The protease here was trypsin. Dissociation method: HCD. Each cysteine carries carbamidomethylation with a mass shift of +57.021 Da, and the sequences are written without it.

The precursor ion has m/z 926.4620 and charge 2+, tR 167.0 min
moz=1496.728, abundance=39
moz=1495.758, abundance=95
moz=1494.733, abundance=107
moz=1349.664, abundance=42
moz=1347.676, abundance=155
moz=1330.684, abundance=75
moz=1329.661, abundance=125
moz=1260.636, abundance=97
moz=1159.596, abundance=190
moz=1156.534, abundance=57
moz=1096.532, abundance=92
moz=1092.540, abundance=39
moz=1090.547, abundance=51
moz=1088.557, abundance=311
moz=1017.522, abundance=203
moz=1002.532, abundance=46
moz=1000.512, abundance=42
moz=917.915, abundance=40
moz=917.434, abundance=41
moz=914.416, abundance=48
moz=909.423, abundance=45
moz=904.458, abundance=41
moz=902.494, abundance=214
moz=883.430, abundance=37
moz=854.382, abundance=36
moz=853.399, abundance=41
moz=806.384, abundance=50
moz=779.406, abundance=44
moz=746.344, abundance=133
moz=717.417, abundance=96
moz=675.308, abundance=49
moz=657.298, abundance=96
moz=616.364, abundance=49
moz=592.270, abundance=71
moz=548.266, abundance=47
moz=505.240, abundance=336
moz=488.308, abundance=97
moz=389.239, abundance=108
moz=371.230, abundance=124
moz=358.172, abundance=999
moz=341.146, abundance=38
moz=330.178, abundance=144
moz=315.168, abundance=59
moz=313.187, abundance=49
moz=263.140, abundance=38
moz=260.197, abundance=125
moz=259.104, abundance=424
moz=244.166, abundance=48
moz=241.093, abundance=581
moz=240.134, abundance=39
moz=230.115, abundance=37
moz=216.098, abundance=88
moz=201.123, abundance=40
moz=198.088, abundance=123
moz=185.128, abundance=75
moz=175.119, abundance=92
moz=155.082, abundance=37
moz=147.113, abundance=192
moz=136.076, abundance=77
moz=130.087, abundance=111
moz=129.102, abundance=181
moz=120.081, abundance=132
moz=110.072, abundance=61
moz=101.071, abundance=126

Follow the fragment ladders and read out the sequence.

Precursor m/z = 926.4620, charge = 2+, neutral mass = 1850.909 Da.

y ladder, read from the C-terminal end, beginning with water plus a proton (19.018):
y1 147.113: +128.095 = K
y2 260.197: +113.084 = L/I
y3 389.239: +129.042 = E
y4 488.308: +99.069 = V
y5 616.364: +128.056 = Q
y6 717.417: +101.053 = T
y8 902.494: +185.077 = a mass that would fit A + N, or G + Q
y9 1017.522: +115.028 = D
y10 1088.557: +71.035 = A
y11 1159.596: +71.039 = A
y12 1260.636: +101.040 = T
y13 1347.676: +87.040 = S
y14 1494.733: +147.057 = F
From the final y ion to the whole peptide (MH+): 357.18 = a gap, left open

b-ion series, N-terminus onward, starting at 1.007 (a proton):
b2 259.104: +258.097 = a mass that would fit E + E
b3 358.172: +99.068 = V
b4 505.240: +147.068 = F
b5 592.270: +87.030 = S

Combined: <gap 258.097>VFSTAAD<gap 185.077>TQVELK. These steps give only the mass of each gap. L is written for L/I.

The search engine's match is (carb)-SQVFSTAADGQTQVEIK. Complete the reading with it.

258.097 Da is (carb)-SQ, whose residues add up to 258.096.
185.077 Da is GQ, whose residues add up to 185.080.
The peptide's calculated mass is 1850.901 Da.

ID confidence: 99%
Fragment matches: 147.113 -> y1; 260.197 -> y2; 389.239 -> y3; 488.308 -> y4; 616.364 -> y5; 717.417 -> y6; 902.494 -> y8; 1017.522 -> y9; 1088.557 -> y10; 1159.596 -> y11; 1260.636 -> y12; 1347.676 -> y13; 1494.733 -> y14; 259.104 -> b2; 358.172 -> b3; 505.240 -> b4; 592.270 -> b5; 129.102 -> y1-H2O; 130.087 -> y1-NH3; 371.230 -> y3-H2O; 1329.661 -> y13-H2O; 241.093 -> b2-H2O; 341.146 -> b3-NH3; 675.308 -> b6-H2O; 746.344 -> b7-H2O; 330.178 -> a3; 230.115 -> int. QT; 101.071 -> immonium Q; 120.081 -> immonium F